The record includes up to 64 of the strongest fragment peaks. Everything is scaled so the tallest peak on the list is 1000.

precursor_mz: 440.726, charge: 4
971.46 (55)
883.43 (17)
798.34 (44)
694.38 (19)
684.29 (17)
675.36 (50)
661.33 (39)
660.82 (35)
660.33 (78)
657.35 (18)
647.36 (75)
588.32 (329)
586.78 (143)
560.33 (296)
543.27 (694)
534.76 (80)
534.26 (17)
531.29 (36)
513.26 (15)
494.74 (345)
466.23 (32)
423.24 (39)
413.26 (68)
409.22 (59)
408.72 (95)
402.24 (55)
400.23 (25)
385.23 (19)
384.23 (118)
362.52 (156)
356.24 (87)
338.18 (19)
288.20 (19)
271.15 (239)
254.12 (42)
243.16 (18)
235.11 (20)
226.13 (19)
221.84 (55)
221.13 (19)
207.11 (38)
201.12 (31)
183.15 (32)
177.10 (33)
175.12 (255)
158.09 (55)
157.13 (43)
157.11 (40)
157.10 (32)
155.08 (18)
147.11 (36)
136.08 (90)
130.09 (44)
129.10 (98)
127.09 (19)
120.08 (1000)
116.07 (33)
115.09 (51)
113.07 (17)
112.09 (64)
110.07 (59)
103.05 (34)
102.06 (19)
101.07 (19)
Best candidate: RNLGFSPGDREENIR, probability 99%
Modifications: none; Elemental formula: C73H118N26O25; Calculated monoisotopic mass: 1758.8761 Da; Backbone bonds with an ion: 13 of 14; Taxon: Homo sapiens; Order taken from the database: R1-N2
Peak identities: 102.06: E immonium, 112.09: R-NH3 immonium, 120.08: F immonium, 127.09: internal-PG-CO, 155.08: internal-PG, 157.11: y1-H2O, 158.09: y1-NH3, 175.12: y1, 207.11: internal-FS-CO, 221.13: b4²⁺, 235.11: internal-FS, 243.16: a2, 254.12: b2-NH3, 271.15: b2, 288.20: y2, 338.18: b6²⁺, 356.24: a3, 362.52: y9³⁺, 384.23: b3, 402.24: y3, 408.72: y6²⁺, 466.23: y7²⁺, 494.74: y8²⁺, 531.29: y4, 534.26: y9-H2O²⁺, 534.76: y9-NH3²⁺, 543.27: y9²⁺, 560.33: a5, 586.78: y10²⁺, 588.32: b5, 647.36: a6, 657.35: b6-H2O, 660.33: y5, 675.36: b6, 684.29: internal-PGDREE, 971.46: y8-NH3

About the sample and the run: In terms of species, the sample is from Homo sapiens. Conditions of this sample: material: colon tissue; method: LC-MS/MS, Q Exactive HF. The peptide ions were fragmented by HCD.